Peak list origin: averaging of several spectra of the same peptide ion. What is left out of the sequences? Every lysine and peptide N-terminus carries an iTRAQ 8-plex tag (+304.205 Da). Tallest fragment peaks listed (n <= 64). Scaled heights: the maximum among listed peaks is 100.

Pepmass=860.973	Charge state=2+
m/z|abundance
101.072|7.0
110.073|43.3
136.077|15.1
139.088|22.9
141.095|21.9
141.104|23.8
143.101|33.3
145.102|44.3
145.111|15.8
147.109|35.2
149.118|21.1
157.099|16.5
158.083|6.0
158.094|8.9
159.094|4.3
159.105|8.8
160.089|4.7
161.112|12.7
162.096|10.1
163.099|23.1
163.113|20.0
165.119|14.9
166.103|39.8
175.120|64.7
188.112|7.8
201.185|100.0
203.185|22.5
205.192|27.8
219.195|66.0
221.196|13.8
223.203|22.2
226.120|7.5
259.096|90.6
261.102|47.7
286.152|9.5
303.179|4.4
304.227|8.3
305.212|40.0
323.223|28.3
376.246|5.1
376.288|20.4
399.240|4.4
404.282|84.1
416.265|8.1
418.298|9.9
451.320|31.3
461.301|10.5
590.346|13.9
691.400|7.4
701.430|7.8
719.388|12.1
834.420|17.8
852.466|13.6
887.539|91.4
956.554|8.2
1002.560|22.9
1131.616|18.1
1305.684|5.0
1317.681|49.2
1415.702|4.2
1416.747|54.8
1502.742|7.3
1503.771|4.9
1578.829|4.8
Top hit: VGEEN(deam)SVTAIIQR - confident, 99%
Mods: deamidation on N5
Calculated mass: 1719.9310 Da
Explained intensity: 34%
Bond coverage: 9 of 12
Organism: Escherichia coli
Marked peaks: 175.12 [y1]; 303.18 [y2]; 416.27 [y3]; 701.43 [y6]; 887.54 [y8]; 1002.56 [y9]; 1131.62 [y10]; 1317.68 [y12]; 404.28 [b1]; 461.30 [b2]; 590.35 [b3]; 719.39 [b4]; 834.42 [b5]; 1305.68 [b10]; 158.09 [y1-NH3]; 286.15 [y2-NH3]; 399.24 [y3-NH3]; 376.29 [a1]; 691.40 [a4]; 852.47 [precursor-NH3++]; 101.07 [imm Q]; 305.21 [cleaved tag]

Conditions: The specimen is from Escherichia coli. Peptides were fragmented with HCD.